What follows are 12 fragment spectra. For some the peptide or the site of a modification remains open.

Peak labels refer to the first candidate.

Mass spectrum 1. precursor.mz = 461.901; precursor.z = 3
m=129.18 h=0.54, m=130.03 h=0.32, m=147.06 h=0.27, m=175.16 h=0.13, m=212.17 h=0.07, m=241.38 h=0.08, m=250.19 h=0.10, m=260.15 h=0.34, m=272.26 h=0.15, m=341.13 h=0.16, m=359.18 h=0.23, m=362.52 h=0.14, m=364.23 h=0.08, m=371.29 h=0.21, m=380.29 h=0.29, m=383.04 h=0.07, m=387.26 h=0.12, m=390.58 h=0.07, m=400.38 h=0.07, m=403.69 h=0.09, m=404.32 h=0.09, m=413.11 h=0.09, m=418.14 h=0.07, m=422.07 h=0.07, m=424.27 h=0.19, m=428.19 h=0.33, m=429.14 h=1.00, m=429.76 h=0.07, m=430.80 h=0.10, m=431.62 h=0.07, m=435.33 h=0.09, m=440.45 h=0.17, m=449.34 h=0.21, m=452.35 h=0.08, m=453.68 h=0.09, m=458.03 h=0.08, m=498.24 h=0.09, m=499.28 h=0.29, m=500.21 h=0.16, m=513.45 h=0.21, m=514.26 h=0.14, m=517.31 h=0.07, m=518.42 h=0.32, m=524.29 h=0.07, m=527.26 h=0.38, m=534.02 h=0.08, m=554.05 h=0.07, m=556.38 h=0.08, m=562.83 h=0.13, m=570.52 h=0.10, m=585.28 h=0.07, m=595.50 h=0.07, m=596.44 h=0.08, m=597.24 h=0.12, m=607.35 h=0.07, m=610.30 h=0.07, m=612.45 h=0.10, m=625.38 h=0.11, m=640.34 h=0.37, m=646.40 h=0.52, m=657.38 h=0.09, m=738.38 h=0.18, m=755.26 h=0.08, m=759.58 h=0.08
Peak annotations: 129.18 a1 or y1-H2O | 147.06 y1 | 260.15 y2 | 272.26 b2 | 341.13 b3-H3PO4 | 371.29 y3-H2O or y6-H2O++ | 380.29 y6++ | 422.07 b3-NH3 | 428.19 b4-H3PO4 | 429.14 p-H3PO4+++ | 429.76 y7++ | 449.34 b8-H3PO4++ | 498.24 b8++ or a4 | 518.42 y4 | 527.26 b5-H3PO4 | 562.83 b9++ | 570.52 b10-H3PO4++ | 607.35 b5-H2O | 625.38 b5 | 640.34 b6-H3PO4 | 646.40 y5 | 738.38 b6 | 759.58 y6
Top candidate: RDS(ph)SVIKEEIK
Estimated confidence: 50%
Other possibilities: RDSS(ph)VIKEEIK [50%]
Taxon: Homo sapiens

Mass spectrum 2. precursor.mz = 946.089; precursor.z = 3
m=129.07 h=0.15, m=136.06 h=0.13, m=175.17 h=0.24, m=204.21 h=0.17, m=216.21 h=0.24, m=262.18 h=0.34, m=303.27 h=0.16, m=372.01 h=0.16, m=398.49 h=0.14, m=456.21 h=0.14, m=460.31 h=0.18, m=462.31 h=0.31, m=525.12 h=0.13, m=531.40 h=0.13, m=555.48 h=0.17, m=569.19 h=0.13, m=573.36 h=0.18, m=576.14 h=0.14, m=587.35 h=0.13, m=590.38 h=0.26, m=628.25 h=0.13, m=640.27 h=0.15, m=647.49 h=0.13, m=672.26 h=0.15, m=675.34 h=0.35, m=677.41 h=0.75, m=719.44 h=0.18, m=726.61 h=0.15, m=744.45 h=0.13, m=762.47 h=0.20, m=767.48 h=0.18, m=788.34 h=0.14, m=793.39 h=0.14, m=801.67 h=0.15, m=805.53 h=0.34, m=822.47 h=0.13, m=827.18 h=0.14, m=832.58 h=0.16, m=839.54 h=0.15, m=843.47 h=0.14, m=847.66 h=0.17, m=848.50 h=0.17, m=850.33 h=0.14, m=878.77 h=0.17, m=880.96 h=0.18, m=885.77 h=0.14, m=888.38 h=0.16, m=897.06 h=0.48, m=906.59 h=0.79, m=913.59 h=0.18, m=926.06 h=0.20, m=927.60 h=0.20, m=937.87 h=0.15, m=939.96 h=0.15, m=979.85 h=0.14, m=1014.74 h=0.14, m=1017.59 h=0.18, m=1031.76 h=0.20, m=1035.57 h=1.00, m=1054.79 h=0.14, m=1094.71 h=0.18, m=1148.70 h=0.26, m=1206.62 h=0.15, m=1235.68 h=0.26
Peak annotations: 175.17 y1 | 216.21 b2 | 262.18 y2 | 303.27 b3 | 462.31 y4 | 573.36 y5-NH3 | 576.14 b6 | 590.38 y5 | 675.34 b7 | 677.41 y6 | 744.45 b15++ or b8-H2O | 762.47 b8 | 767.48 y14++ | 801.67 b16++ | 805.53 y7 | 906.59 y8 | 913.59 p-H3PO4+++ | 937.87 y17++ | 1017.59 y9-H2O | 1031.76 b21-H3PO4++ | 1035.57 y9 | 1148.70 y10 | 1235.68 y11
Top candidate: SQSSEGVSSLSSS(ph)PSNSLETQSQSLSR
Estimated confidence: 55%
Other possibilities: SQSSEGVSSLSS(ph)SPSNSLETQSQSLSR [15%]; SQSSEGVSSLS(ph)SSPSNSLETQSQSLSR [15%]; SQSSEGVSS(ph)LSSSPSNSLETQSQSLSR [5%]
Taxon: Homo sapiens

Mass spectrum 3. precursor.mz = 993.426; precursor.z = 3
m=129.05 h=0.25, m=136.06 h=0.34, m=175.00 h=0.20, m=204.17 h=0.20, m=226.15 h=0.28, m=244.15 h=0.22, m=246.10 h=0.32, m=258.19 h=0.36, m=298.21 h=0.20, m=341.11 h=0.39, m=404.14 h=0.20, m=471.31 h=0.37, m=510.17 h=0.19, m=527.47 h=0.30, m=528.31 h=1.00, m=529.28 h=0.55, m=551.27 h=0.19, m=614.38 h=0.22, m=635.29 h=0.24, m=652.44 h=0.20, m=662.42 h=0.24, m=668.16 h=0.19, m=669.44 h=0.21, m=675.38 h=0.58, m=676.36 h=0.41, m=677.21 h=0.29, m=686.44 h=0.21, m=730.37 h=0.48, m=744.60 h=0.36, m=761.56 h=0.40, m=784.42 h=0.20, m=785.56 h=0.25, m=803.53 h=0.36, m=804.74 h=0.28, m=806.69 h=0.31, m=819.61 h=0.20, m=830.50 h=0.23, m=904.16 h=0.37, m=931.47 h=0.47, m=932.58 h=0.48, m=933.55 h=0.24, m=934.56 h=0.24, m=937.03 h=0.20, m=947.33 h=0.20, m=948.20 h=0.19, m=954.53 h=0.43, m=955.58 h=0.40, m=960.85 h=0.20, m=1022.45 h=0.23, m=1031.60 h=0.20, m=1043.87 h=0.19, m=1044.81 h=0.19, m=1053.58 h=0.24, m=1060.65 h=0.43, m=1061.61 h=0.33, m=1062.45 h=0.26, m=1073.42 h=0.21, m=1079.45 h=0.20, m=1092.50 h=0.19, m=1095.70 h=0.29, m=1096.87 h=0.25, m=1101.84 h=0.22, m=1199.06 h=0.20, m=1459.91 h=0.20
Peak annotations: none
Top candidate: no peptide assigned

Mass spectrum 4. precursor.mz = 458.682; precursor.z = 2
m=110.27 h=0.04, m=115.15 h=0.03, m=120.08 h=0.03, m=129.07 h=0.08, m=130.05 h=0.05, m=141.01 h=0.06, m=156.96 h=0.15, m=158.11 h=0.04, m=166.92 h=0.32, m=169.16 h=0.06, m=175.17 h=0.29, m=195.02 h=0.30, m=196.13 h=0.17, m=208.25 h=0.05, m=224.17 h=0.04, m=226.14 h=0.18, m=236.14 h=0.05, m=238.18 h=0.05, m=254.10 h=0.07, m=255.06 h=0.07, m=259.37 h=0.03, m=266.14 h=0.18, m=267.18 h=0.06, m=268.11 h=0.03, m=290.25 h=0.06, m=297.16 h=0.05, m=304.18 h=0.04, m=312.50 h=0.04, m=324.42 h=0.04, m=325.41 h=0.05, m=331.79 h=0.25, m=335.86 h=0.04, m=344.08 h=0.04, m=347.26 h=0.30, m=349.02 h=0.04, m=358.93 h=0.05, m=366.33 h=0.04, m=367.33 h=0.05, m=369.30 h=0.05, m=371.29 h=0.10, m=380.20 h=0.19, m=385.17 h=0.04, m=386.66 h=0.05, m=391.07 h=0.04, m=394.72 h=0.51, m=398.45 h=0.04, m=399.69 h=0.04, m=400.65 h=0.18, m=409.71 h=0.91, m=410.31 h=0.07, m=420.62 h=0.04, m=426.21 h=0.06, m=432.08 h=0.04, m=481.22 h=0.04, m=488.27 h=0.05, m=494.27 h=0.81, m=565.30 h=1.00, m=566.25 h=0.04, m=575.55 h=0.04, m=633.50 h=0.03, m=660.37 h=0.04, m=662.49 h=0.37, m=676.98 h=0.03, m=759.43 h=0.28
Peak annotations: 120.08 immonium F | 156.96 b2-H3PO4 | 175.17 y1 | 254.10 b3-H3PO4 | 255.06 b2 | 290.25 y2 | 331.79 y6++ | 347.26 y3 | 409.71 p-H3PO4++ | 494.27 y4 | 565.30 y5 | 566.25 y5 13C | 662.49 y6
Top candidate: SS(ph)PAFGDR
Estimated confidence: 85%
Other possibilities: S(ph)SPAFGDR [15%]
Chemical formula: C35H54N11O16P
Taxon: Homo sapiens

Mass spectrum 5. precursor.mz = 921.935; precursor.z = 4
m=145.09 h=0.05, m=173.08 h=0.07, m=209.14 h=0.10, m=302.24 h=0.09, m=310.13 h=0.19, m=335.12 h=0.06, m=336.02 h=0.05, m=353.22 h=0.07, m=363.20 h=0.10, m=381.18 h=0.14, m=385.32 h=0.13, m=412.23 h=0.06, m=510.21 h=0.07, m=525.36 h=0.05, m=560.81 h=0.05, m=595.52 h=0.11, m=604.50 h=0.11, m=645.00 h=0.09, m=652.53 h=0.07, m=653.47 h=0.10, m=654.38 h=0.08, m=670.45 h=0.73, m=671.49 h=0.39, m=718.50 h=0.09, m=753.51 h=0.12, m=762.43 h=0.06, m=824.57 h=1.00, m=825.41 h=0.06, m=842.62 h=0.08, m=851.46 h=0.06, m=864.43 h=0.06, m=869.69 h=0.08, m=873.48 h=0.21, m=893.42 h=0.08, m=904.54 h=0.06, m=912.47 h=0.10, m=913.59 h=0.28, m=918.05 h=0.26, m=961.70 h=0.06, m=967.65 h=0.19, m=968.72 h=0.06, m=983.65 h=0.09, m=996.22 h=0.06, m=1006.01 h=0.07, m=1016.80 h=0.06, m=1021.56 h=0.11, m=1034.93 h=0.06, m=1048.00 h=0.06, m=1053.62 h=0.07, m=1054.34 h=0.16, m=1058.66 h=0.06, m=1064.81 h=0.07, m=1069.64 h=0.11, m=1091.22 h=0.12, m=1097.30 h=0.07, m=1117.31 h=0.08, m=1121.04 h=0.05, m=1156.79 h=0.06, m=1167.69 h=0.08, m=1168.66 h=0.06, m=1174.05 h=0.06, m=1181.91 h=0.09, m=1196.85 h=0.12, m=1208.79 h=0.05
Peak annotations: none
Top candidate: no confident match

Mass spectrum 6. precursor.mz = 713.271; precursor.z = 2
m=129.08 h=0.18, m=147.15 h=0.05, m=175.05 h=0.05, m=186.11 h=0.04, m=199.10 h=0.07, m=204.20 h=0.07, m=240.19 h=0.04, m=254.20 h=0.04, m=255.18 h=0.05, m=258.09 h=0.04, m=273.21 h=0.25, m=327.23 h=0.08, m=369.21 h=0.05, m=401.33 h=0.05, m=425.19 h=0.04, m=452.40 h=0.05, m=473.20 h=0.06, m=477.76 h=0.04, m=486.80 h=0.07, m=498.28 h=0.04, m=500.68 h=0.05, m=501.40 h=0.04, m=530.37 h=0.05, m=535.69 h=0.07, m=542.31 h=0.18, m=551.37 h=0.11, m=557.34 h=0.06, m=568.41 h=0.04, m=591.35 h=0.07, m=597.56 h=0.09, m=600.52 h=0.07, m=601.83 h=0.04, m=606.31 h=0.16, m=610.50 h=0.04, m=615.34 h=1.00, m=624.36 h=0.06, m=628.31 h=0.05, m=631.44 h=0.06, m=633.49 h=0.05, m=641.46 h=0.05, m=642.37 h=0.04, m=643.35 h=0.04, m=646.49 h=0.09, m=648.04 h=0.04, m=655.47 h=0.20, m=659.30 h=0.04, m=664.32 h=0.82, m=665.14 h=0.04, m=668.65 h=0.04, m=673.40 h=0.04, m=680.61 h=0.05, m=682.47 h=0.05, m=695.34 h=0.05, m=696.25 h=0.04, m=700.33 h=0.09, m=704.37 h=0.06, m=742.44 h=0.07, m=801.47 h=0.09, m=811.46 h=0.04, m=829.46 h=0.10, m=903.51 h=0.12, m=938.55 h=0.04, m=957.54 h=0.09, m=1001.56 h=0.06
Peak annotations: 129.08 b2 | 147.15 y1 | 186.11 y2-H2O | 204.20 y2 | 240.19 b3-H2O | 258.09 b3 | 273.21 y3-H3PO4 | 327.23 b4-H3PO4 | 401.33 y4-H3PO4 | 425.19 b4 | 530.37 y5-H3PO4 | 628.31 y5 | 659.30 y6-H3PO4 | 664.32 p-H3PO4++ | 700.33 b7-H3PO4 | 829.46 b8-H3PO4 | 903.51 y8-H3PO4 | 957.54 b9-H3PO4 | 1001.56 y8
Top candidate: GAES(ph)PFEEKS(ph)GK
Estimated confidence: 99%
Chemical formula: C54H86N14O27P2
Taxon: Homo sapiens

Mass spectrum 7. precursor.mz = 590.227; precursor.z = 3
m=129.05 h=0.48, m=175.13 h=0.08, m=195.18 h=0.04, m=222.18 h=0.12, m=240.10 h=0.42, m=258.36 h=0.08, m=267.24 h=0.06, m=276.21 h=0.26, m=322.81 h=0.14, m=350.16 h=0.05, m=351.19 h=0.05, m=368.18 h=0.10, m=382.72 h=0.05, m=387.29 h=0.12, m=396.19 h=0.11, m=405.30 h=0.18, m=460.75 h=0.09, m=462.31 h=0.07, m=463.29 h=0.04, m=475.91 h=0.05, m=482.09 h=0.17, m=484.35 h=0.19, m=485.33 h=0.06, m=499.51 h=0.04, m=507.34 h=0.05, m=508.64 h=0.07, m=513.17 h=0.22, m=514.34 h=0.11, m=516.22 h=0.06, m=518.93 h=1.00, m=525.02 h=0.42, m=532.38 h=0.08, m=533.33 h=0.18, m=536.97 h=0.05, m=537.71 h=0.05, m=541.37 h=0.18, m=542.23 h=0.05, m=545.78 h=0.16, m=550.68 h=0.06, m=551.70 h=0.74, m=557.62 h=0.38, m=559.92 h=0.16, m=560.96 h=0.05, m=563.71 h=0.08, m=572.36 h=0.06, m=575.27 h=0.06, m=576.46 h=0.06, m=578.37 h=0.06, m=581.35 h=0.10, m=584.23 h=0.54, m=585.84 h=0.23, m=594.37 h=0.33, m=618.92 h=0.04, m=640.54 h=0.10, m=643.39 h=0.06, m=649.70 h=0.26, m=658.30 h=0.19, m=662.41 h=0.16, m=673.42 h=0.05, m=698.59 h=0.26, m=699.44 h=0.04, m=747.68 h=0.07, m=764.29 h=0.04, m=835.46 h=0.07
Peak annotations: 175.13 y1 | 240.10 b2-H2O | 267.24 y4++ | 276.21 y2 | 368.18 b3-H2O | 387.29 y3-H2O or y6-H2O++ | 396.19 y6++ | 405.30 y3 | 460.75 y7++ | 525.02 y8++ | 532.38 b12+++ | 533.33 y4 | 557.62 p-H3PO4+++ | 559.92 y9-H3PO4++ | 584.23 p-H2O+++ | 618.92 b9++ | 643.39 y10-H3PO4++ | 662.41 y5 | 698.59 b11-H3PO4++
Top candidate: EKQS(ph)S(ph)EEEEKETR
Estimated confidence: 99%
Chemical formula: C63H107N19O36P2
Taxon: Homo sapiens

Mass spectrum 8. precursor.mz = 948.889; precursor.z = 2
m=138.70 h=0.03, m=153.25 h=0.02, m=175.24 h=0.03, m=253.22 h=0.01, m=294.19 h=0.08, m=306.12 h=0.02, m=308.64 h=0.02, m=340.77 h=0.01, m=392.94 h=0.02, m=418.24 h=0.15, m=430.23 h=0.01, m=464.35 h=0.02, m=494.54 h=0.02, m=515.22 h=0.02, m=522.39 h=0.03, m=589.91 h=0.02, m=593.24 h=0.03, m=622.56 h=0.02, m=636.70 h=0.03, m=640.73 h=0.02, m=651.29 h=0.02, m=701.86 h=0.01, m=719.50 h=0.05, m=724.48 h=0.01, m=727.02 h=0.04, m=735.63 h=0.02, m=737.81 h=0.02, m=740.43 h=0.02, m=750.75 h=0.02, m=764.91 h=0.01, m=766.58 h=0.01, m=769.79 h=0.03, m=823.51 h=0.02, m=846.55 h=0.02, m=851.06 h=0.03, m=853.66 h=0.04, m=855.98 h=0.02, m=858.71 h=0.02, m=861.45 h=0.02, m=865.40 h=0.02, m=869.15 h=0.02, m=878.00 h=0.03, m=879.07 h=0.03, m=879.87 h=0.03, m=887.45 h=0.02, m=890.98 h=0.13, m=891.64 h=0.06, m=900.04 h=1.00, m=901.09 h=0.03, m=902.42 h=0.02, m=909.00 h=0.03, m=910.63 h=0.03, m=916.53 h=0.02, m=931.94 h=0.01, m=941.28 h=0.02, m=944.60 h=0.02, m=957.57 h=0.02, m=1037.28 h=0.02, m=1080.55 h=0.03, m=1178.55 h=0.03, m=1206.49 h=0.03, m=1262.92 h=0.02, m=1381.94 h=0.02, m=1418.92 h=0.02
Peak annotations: 175.24 y1 | 294.19 b2 | 418.24 y4 | 464.35 b4-H3PO4 | 593.24 b5-H3PO4 | 719.50 y7 | 891.64 y9 | 900.04 p-H3PO4++ | 1080.55 b10-H3PO4 | 1178.55 b10 | 1206.49 y12
Top candidate: RHS(ph)TEGEEGDVSDVGSR
Estimated confidence: 50%
Other possibilities: RHST(ph)EGEEGDVSDVGSR [45%]
Taxon: Homo sapiens

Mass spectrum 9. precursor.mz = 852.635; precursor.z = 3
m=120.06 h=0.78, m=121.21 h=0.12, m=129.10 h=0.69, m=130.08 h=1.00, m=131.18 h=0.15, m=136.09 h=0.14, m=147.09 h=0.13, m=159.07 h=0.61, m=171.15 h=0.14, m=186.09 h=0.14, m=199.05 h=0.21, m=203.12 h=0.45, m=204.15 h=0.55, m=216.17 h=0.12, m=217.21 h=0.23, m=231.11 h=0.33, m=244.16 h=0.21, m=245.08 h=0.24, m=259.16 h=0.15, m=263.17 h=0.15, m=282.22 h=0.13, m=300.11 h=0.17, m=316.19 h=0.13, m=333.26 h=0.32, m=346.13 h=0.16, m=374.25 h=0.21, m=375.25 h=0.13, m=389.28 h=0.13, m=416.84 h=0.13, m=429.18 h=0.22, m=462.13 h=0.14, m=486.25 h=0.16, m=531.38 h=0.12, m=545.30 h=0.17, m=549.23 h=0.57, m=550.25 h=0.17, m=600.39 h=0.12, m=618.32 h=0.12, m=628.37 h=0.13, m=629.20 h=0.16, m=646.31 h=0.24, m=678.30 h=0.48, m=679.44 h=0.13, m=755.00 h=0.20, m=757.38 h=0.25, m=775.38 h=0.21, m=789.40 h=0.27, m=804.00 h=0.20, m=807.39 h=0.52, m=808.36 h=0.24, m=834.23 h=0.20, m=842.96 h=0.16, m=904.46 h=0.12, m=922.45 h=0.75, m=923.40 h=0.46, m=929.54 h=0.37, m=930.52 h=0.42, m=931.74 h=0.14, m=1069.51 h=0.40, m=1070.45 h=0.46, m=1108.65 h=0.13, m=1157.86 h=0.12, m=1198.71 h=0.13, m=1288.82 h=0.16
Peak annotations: 120.06 immonium F | 129.10 y1-H2O | 147.09 y1 | 159.07 immonium W | 186.09 y2-H2O | 203.12 a2 | 204.15 y2 | 231.11 b2 | 316.19 y3-NH3 | 333.26 y3 | 346.13 b3 | 462.13 y4 or y8++ | 531.38 y5-H2O | 549.23 y5 | 550.25 y5 13C | 618.32 a6 | 628.37 b6-H2O | 646.31 b6 | 678.30 y6 | 679.44 y6 13C | 757.38 b7-H2O | 775.38 b7 | 789.40 y7-H2O or y13-H2O++ | 807.39 y7 | 808.36 y7 13C | 904.46 y8-H2O | 922.45 y8 | 923.40 y8 13C | 1069.51 y9
Top candidate: TEDGGWEWS(ph)DDEFDEESEEGK
Estimated confidence: 99%
Chemical formula: C104H139N24O50P
Taxon: Homo sapiens

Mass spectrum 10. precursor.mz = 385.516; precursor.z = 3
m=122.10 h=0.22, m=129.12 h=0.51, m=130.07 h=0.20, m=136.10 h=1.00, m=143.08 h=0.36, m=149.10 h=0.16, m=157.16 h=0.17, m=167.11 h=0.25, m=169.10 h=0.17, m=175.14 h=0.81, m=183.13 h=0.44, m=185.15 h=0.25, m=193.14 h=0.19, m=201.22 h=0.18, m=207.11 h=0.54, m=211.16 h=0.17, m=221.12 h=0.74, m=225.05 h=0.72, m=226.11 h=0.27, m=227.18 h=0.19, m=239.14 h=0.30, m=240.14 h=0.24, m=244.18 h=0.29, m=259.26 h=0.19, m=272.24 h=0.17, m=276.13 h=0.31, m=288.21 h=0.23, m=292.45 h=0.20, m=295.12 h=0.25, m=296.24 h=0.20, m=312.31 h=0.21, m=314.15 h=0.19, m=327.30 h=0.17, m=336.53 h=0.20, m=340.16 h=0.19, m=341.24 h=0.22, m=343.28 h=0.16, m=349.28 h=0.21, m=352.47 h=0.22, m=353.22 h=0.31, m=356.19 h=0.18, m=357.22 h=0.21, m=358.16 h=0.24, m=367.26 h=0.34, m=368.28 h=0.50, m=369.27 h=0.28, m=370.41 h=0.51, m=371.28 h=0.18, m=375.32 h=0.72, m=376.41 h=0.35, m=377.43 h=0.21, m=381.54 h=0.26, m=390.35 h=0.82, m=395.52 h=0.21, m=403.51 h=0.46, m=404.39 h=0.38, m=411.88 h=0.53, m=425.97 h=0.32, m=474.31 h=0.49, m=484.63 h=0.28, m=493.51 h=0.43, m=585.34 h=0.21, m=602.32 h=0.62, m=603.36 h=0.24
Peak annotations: 136.10 immonium Y | 157.16 y1-H2O | 175.14 y1 | 207.11 a2 | 276.13 y2 | 341.24 b5++ | 353.22 p-H3PO4+++ | 357.22 y3-H2O | 370.41 y6++ | 375.32 y3 | 474.31 y4 | 602.32 y5 | 603.36 y5 13C
Top candidate: AYT(ph)HQVVTR
Estimated confidence: 98%
Chemical formula: C47H76N15O17P
Taxon: Homo sapiens

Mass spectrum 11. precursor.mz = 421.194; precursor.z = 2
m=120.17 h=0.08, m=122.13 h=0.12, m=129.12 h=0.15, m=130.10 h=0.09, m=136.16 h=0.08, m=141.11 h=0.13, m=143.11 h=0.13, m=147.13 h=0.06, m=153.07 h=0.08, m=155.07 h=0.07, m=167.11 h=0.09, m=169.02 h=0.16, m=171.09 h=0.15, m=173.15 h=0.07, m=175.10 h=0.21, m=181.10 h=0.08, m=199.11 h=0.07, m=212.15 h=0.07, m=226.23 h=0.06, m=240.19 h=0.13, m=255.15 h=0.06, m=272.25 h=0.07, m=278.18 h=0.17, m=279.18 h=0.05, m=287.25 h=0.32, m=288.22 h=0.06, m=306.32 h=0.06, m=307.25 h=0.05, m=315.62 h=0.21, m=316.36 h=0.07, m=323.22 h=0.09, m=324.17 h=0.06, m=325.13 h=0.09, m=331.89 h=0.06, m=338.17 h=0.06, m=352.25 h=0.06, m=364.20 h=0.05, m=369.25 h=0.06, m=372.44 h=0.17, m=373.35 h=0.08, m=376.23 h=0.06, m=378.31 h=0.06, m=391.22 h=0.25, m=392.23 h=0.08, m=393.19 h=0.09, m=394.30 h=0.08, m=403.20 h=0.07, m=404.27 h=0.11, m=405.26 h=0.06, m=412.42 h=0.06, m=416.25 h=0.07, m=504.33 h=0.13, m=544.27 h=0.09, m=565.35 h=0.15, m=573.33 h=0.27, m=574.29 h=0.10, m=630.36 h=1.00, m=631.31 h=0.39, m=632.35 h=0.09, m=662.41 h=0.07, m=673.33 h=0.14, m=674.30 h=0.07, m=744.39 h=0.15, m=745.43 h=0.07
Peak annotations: 143.11 a2 | 153.07 b2-H2O | 171.09 b2 | 175.10 y1 | 240.19 b3-H3PO4 | 287.25 y5-H3PO4++ | 338.17 b3 | 372.44 p-H3PO4++ | 391.22 y3 | 392.23 y3 13C | 504.33 y4 | 573.33 y5-H3PO4 | 574.29 y5-H3PO4 13C | 630.36 y6-H3PO4 | 631.31 y6-H3PO4 13C
Top candidate: LGS(ph)LSER
Estimated confidence: 80%

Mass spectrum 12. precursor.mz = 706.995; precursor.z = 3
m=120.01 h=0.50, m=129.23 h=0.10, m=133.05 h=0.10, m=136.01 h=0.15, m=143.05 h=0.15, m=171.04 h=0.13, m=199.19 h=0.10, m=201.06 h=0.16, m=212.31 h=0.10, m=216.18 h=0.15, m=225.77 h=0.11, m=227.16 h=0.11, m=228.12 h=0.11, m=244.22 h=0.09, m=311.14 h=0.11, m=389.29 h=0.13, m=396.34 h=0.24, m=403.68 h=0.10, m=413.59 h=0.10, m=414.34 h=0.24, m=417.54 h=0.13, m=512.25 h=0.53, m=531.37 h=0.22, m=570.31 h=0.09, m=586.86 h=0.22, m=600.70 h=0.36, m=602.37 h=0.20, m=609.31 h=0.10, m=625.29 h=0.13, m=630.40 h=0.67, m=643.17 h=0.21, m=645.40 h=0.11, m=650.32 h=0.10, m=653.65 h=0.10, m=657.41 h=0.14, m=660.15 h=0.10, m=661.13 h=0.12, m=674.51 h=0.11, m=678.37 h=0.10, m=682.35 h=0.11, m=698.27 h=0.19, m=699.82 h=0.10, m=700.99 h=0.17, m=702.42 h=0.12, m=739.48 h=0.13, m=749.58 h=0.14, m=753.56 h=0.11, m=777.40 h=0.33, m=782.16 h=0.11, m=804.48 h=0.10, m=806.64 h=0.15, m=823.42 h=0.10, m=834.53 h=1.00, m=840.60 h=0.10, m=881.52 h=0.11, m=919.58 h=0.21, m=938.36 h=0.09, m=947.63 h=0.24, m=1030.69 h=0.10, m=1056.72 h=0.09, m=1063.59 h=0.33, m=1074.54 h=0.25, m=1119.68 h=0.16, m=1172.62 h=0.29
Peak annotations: 120.01 immonium F | 129.23 a1 or y1-H2O | 216.18 y2-H3PO4 | 389.29 a3 or b6++ | 414.34 y4-H3PO4 | 512.25 y4 | 531.37 b4 | 586.86 y10++ | 625.29 y5 | 630.40 b5 | 674.51 p-H3PO4+++ | 739.48 y6 | 777.40 b6 | 804.48 b14++ | 823.42 y7-NH3 | 834.53 b7 | 840.60 y7 | 919.58 a8 | 947.63 b8 | 1074.54 y10-H3PO4 | 1119.68 b10 | 1172.62 y10
Top candidate: RYPNVFGIGDC(cam)TNLPTS(ph)K
Estimated confidence: 90%
Other possibilities: RYPNVFGIGDC(cam)TNLPT(ph)SK [10%]
Chemical formula: C89H140N25O31PS
Taxon: Homo sapiens

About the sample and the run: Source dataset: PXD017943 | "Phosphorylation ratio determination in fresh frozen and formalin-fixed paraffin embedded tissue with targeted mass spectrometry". Source species: Homo sapiens. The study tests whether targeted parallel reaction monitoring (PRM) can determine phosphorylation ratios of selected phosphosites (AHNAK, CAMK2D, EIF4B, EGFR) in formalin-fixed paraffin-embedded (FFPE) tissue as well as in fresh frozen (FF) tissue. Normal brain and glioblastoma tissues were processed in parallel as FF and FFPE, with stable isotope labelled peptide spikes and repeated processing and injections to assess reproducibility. Which instrument? Orbitrap Fusion Lumos. MS2 resolution: low (0.5 m/z tolerance).